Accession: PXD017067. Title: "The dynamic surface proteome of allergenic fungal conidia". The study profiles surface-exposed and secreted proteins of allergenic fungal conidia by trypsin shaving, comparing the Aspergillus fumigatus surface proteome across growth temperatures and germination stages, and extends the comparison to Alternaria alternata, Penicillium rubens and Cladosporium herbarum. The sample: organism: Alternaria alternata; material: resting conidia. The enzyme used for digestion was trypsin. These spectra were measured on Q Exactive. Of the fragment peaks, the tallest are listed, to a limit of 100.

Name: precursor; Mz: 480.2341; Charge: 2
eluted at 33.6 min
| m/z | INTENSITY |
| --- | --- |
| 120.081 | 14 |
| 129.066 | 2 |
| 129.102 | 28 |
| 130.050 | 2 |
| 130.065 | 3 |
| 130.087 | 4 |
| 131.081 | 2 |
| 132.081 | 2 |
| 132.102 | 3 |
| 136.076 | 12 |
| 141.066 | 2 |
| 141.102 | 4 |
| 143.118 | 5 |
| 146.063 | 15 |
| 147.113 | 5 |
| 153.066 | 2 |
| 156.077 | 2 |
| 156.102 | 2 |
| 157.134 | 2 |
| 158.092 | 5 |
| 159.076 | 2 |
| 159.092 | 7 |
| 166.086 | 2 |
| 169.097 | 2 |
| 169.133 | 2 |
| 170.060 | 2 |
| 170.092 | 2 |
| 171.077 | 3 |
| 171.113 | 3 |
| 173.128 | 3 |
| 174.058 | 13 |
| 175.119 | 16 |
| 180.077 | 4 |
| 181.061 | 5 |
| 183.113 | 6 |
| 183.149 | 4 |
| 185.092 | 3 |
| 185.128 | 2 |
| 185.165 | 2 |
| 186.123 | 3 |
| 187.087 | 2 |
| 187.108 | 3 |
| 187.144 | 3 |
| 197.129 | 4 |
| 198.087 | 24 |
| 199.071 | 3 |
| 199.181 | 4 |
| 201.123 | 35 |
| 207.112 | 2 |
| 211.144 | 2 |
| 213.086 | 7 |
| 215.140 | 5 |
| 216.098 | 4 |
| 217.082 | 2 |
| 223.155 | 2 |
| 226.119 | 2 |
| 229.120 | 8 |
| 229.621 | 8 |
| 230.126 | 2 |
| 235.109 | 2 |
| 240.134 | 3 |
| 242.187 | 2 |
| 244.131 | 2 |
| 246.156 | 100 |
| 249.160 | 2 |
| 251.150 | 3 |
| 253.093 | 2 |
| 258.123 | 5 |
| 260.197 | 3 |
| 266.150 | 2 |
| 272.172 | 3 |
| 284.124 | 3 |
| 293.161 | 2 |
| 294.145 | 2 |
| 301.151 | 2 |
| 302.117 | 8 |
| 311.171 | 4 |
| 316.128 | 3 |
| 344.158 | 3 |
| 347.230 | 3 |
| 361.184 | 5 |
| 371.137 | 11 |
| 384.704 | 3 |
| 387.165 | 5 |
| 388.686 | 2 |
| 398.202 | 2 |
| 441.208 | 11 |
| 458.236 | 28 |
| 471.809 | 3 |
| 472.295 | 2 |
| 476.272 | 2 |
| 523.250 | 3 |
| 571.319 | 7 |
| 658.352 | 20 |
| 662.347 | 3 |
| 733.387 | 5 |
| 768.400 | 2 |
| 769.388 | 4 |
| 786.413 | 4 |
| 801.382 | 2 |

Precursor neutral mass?
Neutral mass: 958.454 Da; formula: (m/z − 1.00728) × 2.

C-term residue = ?
It is arginine (R).

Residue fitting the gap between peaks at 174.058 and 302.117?
Peak-to-peak difference 128.059; matches glutamine (Q), residue mass 128.059.

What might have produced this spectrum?
(+42.01)-MQSLPDAR (confident)

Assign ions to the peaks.
a1 146.063
y1-NH3 158.092
internal-SL-CO 173.128
b1 174.058
y1 175.119
internal-SL-H2O 183.113
internal-LP-CO 183.149
internal-PD-CO 185.092
internal-QS-H2O 198.087
internal-SL 201.123
internal-LP 211.144
internal-PD 213.086
internal-QS 216.098
y4(2+) 229.621
y2 246.156
internal-PDA 284.124
b2 302.117
y3-NH3 344.158
y3 361.184
b3-H2O 371.137
y7-H2O(2+) 384.704
y4-NH3 441.208
y4 458.236
y5 571.319
y6 658.352
y7-H2O 768.400
y7-NH3 769.388
y7 786.413